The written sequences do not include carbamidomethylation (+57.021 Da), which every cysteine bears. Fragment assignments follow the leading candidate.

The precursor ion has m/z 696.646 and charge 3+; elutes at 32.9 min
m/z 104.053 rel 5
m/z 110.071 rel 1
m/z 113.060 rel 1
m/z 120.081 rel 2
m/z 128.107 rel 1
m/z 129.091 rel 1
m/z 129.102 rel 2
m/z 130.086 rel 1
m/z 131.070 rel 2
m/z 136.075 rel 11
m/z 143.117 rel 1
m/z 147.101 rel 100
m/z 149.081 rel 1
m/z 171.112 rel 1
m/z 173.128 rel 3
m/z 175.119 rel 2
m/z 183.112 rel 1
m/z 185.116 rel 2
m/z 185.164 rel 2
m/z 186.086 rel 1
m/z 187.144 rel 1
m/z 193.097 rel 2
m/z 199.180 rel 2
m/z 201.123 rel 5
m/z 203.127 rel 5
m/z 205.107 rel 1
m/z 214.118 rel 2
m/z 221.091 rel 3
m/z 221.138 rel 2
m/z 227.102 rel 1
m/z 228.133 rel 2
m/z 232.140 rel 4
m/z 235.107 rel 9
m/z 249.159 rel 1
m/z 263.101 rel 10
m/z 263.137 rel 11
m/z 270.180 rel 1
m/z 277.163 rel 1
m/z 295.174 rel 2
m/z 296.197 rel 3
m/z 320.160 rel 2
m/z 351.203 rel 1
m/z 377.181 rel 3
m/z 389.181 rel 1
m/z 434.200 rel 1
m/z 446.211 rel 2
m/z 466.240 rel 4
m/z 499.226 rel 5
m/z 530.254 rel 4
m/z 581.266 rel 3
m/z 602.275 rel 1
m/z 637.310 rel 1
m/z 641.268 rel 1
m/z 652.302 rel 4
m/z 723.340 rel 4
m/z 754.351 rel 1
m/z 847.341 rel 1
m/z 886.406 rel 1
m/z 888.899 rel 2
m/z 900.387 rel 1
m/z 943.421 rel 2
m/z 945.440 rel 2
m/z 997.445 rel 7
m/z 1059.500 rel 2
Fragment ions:
- y1+ +R, 175.119
- y4+ +GYA, 466.240
- y5+ +D, 581.266
- y6+ +A, 652.302
- y7+ +A, 723.340
- y8+ +Y, 886.406
- y9+ +G, 943.421
- b7+, 847.341
- y10-NH3++, 499.226
- a2+, 199.180
- Y immonium, 136.075
Ranking:
  LIGCCNELNAGYAADGYAR	90%
Molecular formula: C87H134N26O30S2
Bond coverage: 8 of 18
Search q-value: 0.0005
Order not fixed by the main ion series: L1-E7, L8-A10, G16-A18

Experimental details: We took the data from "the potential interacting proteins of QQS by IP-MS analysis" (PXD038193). Organism of origin: Arabidopsis thaliana. The study looks for proteins that interact with QQS in Arabidopsis anthers at flower stages 12-15. Anthers from plants overexpressing tagged QQS (35S:QQS-Flag or 35S:QQS-GFP) and from wild type were immunoprecipitated with anti-FLAG or anti-GFP and analysed by MS. Wild type serves as the background control for each tag. Sample conditions: material: anthers; time: flower stage 12-15; genotype: wild type; extract: anti-FLAG immunoprecipitation. The proteins underwent trypsin digestion. Data were collected with HCD fragmentation on LTQ.